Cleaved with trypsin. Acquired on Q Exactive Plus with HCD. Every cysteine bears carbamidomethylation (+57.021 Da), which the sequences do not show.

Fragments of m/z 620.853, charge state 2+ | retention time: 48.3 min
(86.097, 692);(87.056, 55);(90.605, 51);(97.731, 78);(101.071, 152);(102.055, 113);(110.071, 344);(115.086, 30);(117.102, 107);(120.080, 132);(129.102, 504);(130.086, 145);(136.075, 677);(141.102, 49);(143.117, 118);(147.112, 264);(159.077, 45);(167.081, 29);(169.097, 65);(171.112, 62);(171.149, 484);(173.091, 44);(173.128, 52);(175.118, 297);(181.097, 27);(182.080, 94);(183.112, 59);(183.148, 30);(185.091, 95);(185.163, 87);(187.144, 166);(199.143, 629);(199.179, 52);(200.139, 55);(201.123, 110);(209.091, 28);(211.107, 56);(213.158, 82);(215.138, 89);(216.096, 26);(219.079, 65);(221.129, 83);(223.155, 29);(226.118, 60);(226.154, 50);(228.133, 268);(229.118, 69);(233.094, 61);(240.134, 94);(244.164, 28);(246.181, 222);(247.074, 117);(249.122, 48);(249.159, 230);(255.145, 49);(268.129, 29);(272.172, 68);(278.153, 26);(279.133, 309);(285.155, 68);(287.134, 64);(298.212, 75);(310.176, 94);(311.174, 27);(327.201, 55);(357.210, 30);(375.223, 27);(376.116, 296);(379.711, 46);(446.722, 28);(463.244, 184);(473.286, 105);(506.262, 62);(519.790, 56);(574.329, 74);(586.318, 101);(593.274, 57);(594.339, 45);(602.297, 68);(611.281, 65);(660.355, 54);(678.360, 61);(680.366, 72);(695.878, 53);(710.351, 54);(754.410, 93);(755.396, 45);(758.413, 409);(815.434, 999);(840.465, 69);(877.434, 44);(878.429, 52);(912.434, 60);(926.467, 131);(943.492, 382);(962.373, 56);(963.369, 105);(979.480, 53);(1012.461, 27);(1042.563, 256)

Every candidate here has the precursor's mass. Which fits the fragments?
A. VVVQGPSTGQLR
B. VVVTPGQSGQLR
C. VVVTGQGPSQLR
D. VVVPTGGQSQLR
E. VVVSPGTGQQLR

Result: A, VVVQGPSTGQLR. A count of matched b and y ions gives 10 for A, 6 for B, 5 for C, 5 for D and 5 for E.

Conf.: very strong, 99%
Labelled peaks:
86.097  imm. L/I
101.071  imm. Q
171.149  a2
175.118  y1
199.143  b2
285.155  VQG internal
287.134  TGQ internal
298.212  b3
327.201  VVQ internal
379.711  y7^2+
463.244  y9-H2O^2+
473.286  y4
574.329  y5
758.413  y7
815.434  y8
926.467  y9-NH3
943.492  y9
1042.563  y10